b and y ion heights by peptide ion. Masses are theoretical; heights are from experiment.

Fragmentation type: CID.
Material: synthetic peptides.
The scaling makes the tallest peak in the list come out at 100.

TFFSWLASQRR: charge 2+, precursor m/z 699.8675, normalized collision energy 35
249.123	38	b_2
331.220	9	y_2
365.720	3	y_6++
396.192	16	b_3
459.279	22	y_3
483.224	16	b_4
502.275	25	y_8++
546.311	16	y_4
575.809	28	y_9++
612.812	12	b_10++
617.348	59	y_5
649.344	38	y_10++
669.303	50	b_5
730.432	19	y_6
782.387	12	b_6
853.424	6	b_7
916.511	16	y_7
1003.543	9	y_8
1150.612	9	y_9
1224.616	100	b_10

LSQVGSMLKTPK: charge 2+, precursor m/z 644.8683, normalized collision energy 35
201.123	1	b_2
244.166	17	y_2
329.182	14	b_3
345.213	28	y_3
359.220	3	y_6++
402.736	2	y_7++
428.250	12	b_4
431.247	2	y_8++
472.765	2	b_9++
473.308	8	y_4
485.272	4	b_5
523.289	1	b_10++
544.810	24	y_10++
571.816	4	b_11++
572.304	6	b_6
586.392	14	y_5
588.326	45	y_11++
703.344	7	b_7
717.433	12	y_6
804.465	19	y_7
816.428	12	b_8
861.486	100	y_8
944.523	15	b_9
960.555	38	y_9
1045.571	33	b_10
1088.613	4	y_10
1142.624	5	b_11

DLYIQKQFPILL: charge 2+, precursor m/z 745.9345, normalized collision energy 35
229.118	1	b_2
245.186	8	y_2
392.182	17	b_3
455.323	41	y_4
505.266	12	b_4
518.777	1	b_8++
550.347	4	y_9++
567.303	17	b_9++
602.391	14	y_5
623.845	43	b_10++
631.879	11	y_10++
633.324	8	b_5
680.387	100	b_11++
688.421	1	y_11++
730.450	3	y_6
761.419	2	b_6
858.545	16	y_7
889.478	13	b_7
986.603	20	y_8
1036.546	73	b_8
1099.687	11	y_9
1246.683	23	b_10

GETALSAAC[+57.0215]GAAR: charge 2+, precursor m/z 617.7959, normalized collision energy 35
175.119	2	y_1
187.071	2	b_2
246.156	23	y_2
288.119	7	b_3
317.193	6	y_3
359.156	9	b_4
374.215	35	y_4
438.721	3	y_9++
472.240	41	b_5
474.240	4	y_10++
524.764	19	y_11++
534.245	49	y_5
559.272	36	b_6
589.285	46	y_12++
605.282	66	y_6
630.309	17	b_7
676.320	53	y_7
701.346	23	b_8
763.352	100	y_8
861.377	22	b_9
876.436	30	y_9
918.399	6	b_10
947.473	18	y_10
989.436	27	b_11
1048.520	3	y_11
1060.473	17	b_12

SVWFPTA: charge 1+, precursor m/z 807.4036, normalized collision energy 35
288.155	37	y_3
373.187	40	b_3
435.224	24	y_4
520.255	100	b_4
617.308	10	b_5
621.303	32	y_5
718.356	13	b_6

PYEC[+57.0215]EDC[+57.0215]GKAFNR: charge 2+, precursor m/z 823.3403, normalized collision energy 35
261.123	6	b_2
289.162	6	y_2
390.166	16	b_3
426.711	4	y_7++
436.230	21	y_3
484.224	2	y_8++
507.267	54	y_4
548.746	1	y_9++
550.197	9	b_4
570.210	2	b_9++
628.761	23	y_10++
635.362	10	y_5
679.239	12	b_5
692.384	24	y_6
693.282	56	y_11++
774.814	47	y_12++
794.266	66	b_6
852.414	100	y_7
954.297	5	b_7
967.441	42	y_8
1011.318	3	b_8
1096.484	26	y_9
1139.413	27	b_9
1210.450	13	b_10
1256.515	45	y_10
1357.519	10	b_11
1385.557	23	y_11
1471.562	8	b_12
1548.621	3	y_12

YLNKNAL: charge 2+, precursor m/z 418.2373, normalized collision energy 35
132.102	10	y_1
203.139	3	y_2
277.155	42	b_2
336.706	2	y_6++
352.690	15	b_6++
391.198	6	b_3
445.277	6	y_4
519.293	2	b_4
559.320	100	y_5
633.336	4	b_5
672.404	6	y_6
704.373	35	b_6

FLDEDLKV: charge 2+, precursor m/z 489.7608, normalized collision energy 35
246.181	4	y_2
261.160	33	b_2
359.265	17	y_3
376.187	9	b_3
416.227	3	y_7++
431.221	26	b_7++
474.292	8	y_4
505.229	1	b_4
603.335	8	y_5
620.256	13	b_5
718.362	100	y_6
733.340	16	b_6
831.446	5	y_7
861.435	10	b_7

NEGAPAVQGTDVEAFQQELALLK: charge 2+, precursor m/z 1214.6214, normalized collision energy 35
372.151	1	b_4
373.281	1	y_3
444.318	3	y_4
540.241	2	b_6
557.402	2	y_5
639.310	5	b_7
686.445	3	y_6
767.368	5	b_8
814.503	3	y_7
895.470	2	y_16++
925.437	4	b_10
942.562	6	y_8
945.004	2	y_17++
1029.049	100	y_19++
1040.464	5	b_11
1064.568	6	y_20++
1089.630	10	y_9
1093.079	13	y_21++
1139.533	6	b_12
1157.600	1	y_22++
1160.667	16	y_10
1268.575	5	b_13
1289.710	20	y_11
1339.612	2	b_14
1388.778	9	y_12
1486.681	4	b_15
1503.805	9	y_13
1604.853	4	y_14
1614.740	3	b_16
1661.875	27	y_15
1742.798	2	b_17
1789.933	15	y_16
1871.841	2	b_18
1889.001	6	y_17
1984.925	2	b_19

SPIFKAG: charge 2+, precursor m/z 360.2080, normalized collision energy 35
147.076	2	y_2
185.092	32	b_2
268.166	36	y_5++
275.171	9	y_3
298.176	18	b_3
316.692	100	y_6++
322.692	6	b_6++
422.240	59	y_4
445.245	4	b_4
535.324	88	y_5
573.340	3	b_5
632.377	3	y_6
644.377	1	b_6

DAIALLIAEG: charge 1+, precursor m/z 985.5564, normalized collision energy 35
484.277	4	b_5
502.287	3	y_5
597.361	16	b_6
710.445	23	b_7
781.482	31	b_8
870.529	2	y_9
910.524	100	b_9

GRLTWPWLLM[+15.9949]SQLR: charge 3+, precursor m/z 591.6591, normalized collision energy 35
175.119	5	y_1
288.203	20	y_2
325.668	7	y_5++
356.200	19	b_6++
382.210	36	y_6++
416.262	14	y_3
428.262	5	b_4
438.752	25	y_7++
449.240	34	b_7++
503.294	51	y_4
505.782	98	b_8++
531.792	3	y_8++
562.324	100	b_9++
580.318	51	y_9++
614.341	36	b_5
635.842	36	b_10++
650.329	76	y_5
673.358	7	y_10++
679.358	12	b_11++
711.394	3	b_6
743.387	34	b_12++
763.413	86	y_6
780.424	2	y_12++
799.929	47	b_13++
858.474	5	y_13++
876.497	39	y_7
897.473	22	b_7
1010.557	22	b_8
1062.576	3	y_8
1123.641	3	b_9

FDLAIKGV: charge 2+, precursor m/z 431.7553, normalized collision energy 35
175.108	6	y_2
263.103	64	b_2
300.708	8	y_6++
303.203	25	y_3
376.187	29	b_3
416.287	47	y_4
447.224	16	b_4
487.324	58	y_5
560.308	17	b_5
600.408	100	y_6
688.403	6	b_6
715.435	8	y_7
745.424	3	b_7

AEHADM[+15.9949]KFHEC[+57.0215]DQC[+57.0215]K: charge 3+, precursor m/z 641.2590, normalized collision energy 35
307.143	3	y_2
338.146	18	b_3
409.183	12	b_4
435.202	21	y_3
488.684	21	y_7++
524.210	18	b_5
542.237	18	b_9++
550.229	3	y_4
562.218	18	y_8++
606.759	18	b_10++
626.266	15	y_9++
671.245	3	b_6
686.774	3	b_11++
699.784	55	y_10++
710.260	21	y_5
744.288	76	b_12++
757.297	42	y_11++
792.816	100	y_12++
799.340	12	b_7
808.317	12	b_13++
839.302	21	y_6
861.345	48	y_13++
888.332	21	b_14++
976.361	12	y_7